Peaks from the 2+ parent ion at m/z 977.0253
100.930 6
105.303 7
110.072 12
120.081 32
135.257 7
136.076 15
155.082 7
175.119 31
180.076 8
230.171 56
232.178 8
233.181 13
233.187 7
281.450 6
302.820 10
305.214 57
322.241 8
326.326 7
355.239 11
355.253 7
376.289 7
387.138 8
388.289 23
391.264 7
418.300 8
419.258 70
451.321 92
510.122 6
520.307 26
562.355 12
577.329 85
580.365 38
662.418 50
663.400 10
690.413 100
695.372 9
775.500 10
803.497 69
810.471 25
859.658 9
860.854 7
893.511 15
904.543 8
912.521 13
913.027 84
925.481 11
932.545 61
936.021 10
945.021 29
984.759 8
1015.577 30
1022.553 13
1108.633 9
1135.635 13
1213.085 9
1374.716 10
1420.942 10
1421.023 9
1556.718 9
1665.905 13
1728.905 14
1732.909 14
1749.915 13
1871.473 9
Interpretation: (+304.21)-NTGIIEM(+15.99)FM(+15.99)EK(+304.21)
Reliability: almost certain
Modified residues: a TMTpro tag on the N-terminus, oxidation on M7, oxidation on M9 and a TMTpro tag on K11
Elemental formula: C73[13C]14H143N15[15N]4O26S2
Theoretical neutral mass: 1952.0244 Da
Precursor error: +6.0 ppm
Intensity explained: 58%
Bonds covered: 8 of 10
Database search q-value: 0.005
Organism: Mus musculus
Neutral mass: 1952.036 Da
Annotated peaks: 120.081 = imm(F), 305.214 = cleaved tag, 391.264 = a1, 419.258 = b1, 451.321 = y1, 520.307 = b2, 562.355 = y2-H2O, 577.329 = b3, 580.365 = y2, 662.418 = a4, 663.400 = y3-CH4SO, 690.413 = b4, 775.500 = a5, 803.497 = b5, 810.471 = y4-CH4SO, 904.543 = a6, 932.545 = b6, 945.021 = parent-CH4SO++, 1015.577 = b7-CH4SO

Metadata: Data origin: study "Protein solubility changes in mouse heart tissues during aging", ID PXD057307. The sample comes from Mus musculus. Recorded for this sample: material: heart tissue; fraction: 31. Peptides were generated by digestion with trypsin. Fragment spectra were generated by HCD and measured on Q Exactive HF.